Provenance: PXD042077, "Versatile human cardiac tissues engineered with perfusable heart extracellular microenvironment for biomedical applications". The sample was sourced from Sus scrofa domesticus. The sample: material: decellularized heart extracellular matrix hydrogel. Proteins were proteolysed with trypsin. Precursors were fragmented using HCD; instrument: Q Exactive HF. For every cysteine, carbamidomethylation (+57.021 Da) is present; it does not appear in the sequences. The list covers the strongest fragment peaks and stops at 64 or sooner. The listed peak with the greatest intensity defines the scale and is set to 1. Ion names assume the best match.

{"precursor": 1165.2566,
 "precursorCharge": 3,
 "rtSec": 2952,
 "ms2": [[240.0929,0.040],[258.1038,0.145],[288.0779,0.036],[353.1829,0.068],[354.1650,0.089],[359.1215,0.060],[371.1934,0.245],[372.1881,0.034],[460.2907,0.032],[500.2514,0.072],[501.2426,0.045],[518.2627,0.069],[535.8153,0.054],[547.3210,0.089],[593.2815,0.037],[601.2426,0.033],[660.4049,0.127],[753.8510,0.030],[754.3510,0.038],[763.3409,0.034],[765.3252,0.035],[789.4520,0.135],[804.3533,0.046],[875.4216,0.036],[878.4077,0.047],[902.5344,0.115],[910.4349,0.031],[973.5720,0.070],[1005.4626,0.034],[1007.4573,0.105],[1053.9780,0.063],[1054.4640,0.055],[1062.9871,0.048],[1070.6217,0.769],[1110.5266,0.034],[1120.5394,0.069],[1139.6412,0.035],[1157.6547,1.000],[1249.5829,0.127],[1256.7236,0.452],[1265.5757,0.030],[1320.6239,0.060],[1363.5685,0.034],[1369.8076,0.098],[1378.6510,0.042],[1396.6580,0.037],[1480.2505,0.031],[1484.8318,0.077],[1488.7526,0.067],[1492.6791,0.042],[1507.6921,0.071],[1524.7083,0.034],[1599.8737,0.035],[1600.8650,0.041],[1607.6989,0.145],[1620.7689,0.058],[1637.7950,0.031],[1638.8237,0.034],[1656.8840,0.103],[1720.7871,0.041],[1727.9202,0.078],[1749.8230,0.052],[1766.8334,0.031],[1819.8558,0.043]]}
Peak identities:
- 1157.6547: y11
- 1070.6217: y10
- 1256.7236: y12
- 371.1934: b3
- 789.4520: y7
- 660.4049: y6
- 902.5344: y8
- 1656.8840: y16
- 1369.8076: y13
- 354.1650: b3-17
- 547.3210: y5
- 1727.9202: y17
- 1484.8318: y14
- 500.2514: b4-18
- 1507.6921: b14-17
- 973.5720: y9
- 518.2627: b4
- 353.1829: b3-18
- 1488.7526: y29^2
- 1053.9780: b20-18^2
- 359.1215: internal AGDD
- 1620.7689: b15-17
- 1054.4640: b20-17^2
- 535.8153: y10^2
- 1749.8230: b16-17
- 1062.9871: b20^2
- 501.2426: b4-17
- 1819.8558: b17-18
- 1378.6510: b13-17
- 1600.8650: y15 M+1
- 754.3510: b14-17^2
- 593.2815: internal PFGPGH
- 875.4216: b16-17^2
- 1139.6412: y11-18
- 1599.8737: y15
- 1005.4626: b19^2
- 1110.5266: b10
- 1524.7083: b14
- 460.2907: y4
- 1480.2505: y29-17^2
- 1766.8334: b16
- 910.4349: b17-18^2
- 1637.7950: b15
- 1265.5757: b12-17
- 753.8510: b14-18^2
Best hit: QELFPFGPGHGDLELEAGDDLVSPALELSTALR (very high, 99%)
Formula: C156H241N39O52; Calculated mass: 3492.7413 Da; Mass error: +1.9 ppm; Explained intensity: 81%; Backbone bonds with an ion: 19 of 32; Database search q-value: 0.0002; Neutral mass: 3492.748 Da; Stretches of unproven order: Q1-L3, P5-H10, G11-E14, T30-R33